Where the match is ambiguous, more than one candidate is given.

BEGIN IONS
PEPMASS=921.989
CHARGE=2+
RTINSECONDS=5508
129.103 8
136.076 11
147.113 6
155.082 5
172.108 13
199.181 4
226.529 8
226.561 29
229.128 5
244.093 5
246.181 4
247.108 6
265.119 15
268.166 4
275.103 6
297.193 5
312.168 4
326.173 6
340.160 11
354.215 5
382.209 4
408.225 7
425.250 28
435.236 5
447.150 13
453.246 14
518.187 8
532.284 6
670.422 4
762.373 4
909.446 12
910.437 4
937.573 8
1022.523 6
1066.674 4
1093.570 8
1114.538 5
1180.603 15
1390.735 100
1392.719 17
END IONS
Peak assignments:
y5 532.284
y7 762.373
y8 909.446
y9 1022.523
y10 1093.570
y11 1180.603
y13 1390.735
b5 340.160
b6 453.246
b6-H2O 435.236
a5 312.168
a6 425.250
internal-GP 155.082
internal-PGL 268.166
Sequence: AGGPGLPLSALFTEASAQR
Confidence in the match: 90%
Modified residues: none
Matched intensity: 52%
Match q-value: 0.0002
Source protein: Aldehyde dehydrogenase domain-containing protein (FOMPIDRAFT_1131822, S8DT42)
Observed mass: 1841.963 Da

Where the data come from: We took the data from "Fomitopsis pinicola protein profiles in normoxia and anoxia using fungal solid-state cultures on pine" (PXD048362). Derived from Fomitopsis pinicola. Shotgun proteomics compared the brown-rot fungus Fomitopsis pinicola grown in solid-state culture on pine wood under normoxia (air) and anoxia (nitrogen). The aim was to characterise the molecular changes, including wood-degrading enzymes, induced by each atmosphere. Peptides were generated by digestion with trypsin. Measured on Orbitrap Exploris 480.